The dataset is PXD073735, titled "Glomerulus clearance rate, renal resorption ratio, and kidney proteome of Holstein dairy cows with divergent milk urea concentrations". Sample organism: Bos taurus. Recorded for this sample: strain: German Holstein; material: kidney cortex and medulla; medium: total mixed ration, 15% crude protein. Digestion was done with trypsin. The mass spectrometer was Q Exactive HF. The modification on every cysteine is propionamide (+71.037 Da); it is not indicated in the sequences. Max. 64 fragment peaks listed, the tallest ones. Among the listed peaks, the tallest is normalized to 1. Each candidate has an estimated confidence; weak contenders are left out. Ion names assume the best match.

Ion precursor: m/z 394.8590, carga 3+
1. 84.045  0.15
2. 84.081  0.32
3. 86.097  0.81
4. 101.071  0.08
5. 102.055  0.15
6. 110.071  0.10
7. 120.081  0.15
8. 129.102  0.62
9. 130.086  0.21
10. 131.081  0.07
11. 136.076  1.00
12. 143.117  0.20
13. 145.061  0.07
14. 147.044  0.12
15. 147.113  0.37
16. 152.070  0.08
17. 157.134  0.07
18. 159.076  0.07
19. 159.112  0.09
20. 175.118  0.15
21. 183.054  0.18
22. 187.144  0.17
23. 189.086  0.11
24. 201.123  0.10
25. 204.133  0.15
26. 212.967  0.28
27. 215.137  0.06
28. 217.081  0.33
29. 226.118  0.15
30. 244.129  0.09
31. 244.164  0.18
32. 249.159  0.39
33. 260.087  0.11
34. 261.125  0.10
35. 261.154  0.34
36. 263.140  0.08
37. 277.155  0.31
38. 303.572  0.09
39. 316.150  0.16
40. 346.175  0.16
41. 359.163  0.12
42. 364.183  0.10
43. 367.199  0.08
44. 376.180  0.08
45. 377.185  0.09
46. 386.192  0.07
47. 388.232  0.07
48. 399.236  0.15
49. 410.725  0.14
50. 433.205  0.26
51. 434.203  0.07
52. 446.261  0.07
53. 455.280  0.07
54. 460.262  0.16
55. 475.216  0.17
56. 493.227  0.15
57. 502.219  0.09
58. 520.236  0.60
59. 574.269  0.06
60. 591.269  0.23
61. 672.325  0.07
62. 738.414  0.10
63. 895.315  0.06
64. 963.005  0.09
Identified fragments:
84.05	imm. E-H2O
84.08	imm. K-NH3
86.10	imm. L/I
102.06	imm. E
129.10	y1-H2O
130.09	y1-NH3
131.08	y2++
136.08	imm. Y
145.06	internal SG
147.11	y1
159.08	internal AS
189.09	internal SE-CO
201.12	internal LS
217.08	internal SE
244.13	y2-NH3
249.16	a2
260.09	internal SGD
261.15	y2
277.16	b2
316.15	internal SEV
346.18	b3-H2O
359.16	y3-NH3
364.18	b3
376.18	y3
433.21	y4
475.22	b4-H2O
493.23	b4
502.22	y5-H2O
520.24	y5
591.27	y6
672.33	y7-H2O
Peptide: YLSEVASGDNK (almost certain)
Calculated mass: 1181.5564 Da
Error: -1.1 ppm
Bond coverage: 9 of 10
From protein: 14-3-3 protein beta/alpha (YWHAB, P68250)
Position in protein: 130-140